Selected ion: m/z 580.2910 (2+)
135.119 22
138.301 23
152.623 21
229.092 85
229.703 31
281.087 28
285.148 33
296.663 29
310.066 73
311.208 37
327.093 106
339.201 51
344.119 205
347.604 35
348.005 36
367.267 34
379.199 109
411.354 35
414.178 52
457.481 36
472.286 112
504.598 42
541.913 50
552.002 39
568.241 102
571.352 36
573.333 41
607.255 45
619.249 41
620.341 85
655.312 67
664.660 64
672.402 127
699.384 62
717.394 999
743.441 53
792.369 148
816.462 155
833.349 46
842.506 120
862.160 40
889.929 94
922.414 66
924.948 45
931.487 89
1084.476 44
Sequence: NNDVPAGIMTK (high)
Modifications: none | Elemental formula: C48H82N14O17S | Calculated monoisotopic mass: 1158.5703 Da | Cleavages seen: 5 of 10 | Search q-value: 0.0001 | From protein: Acetyl-coenzyme A carboxylase carboxyl transferase subunit beta (accD, Q99TG2) | Location: 22-32
Assignments: 229.092: b2, 327.093: b3-NH3, 339.201: PAGI internal, 344.119: b3, 379.199: y3, 620.341: y6, 699.384: y7-H2O, 717.394: y7, 816.462: y8, 931.487: y9

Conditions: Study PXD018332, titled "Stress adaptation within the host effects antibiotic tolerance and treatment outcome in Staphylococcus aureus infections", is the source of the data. Sample origin: Staphylococcus aureus. Sample conditions: extract: insoluble protein fraction, trypsin digest. Cleavage enzyme: trypsin. Note that the instrument was Q Exactive.